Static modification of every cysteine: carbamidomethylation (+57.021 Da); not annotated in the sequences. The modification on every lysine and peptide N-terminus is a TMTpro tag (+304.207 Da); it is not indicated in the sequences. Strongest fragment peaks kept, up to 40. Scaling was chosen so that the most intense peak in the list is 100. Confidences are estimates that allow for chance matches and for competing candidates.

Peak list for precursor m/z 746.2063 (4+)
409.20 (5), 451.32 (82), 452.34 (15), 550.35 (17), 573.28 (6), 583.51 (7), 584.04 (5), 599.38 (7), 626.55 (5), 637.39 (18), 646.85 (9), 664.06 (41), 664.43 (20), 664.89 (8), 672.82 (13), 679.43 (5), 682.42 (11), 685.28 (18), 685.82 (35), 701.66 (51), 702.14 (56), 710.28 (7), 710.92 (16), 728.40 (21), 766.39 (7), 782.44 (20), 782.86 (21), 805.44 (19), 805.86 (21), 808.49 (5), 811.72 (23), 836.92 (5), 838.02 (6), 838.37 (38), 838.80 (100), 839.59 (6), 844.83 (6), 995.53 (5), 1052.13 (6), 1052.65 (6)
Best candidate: AKESLQVVDVAQLLLESVK, probability 99%
Modified residues: only the fixed ones | Bond coverage: 8 of 18 | Residues whose order the peaks leave open: A1-K2, E3-D9, V10-L13
Peak labels:
ion	m/z
y1	451.32
y1 isotope	452.34
y2	550.35
y3	637.39
y10^2+	702.14
y4	766.39
b2	808.49
b13^2+	995.53
b14^2+	1052.13

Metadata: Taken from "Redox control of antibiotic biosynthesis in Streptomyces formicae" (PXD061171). Material from Streptomyces formicae was analysed. Experimental condition: material: whole-cell biomass; medium: SFM agar; time: 5 days growth. The sample was digested using trypsin. Recorded with CID fragmentation (instrument: Orbitrap Eclipse). Fragment masses are of low resolution, good to about 0.5 m/z.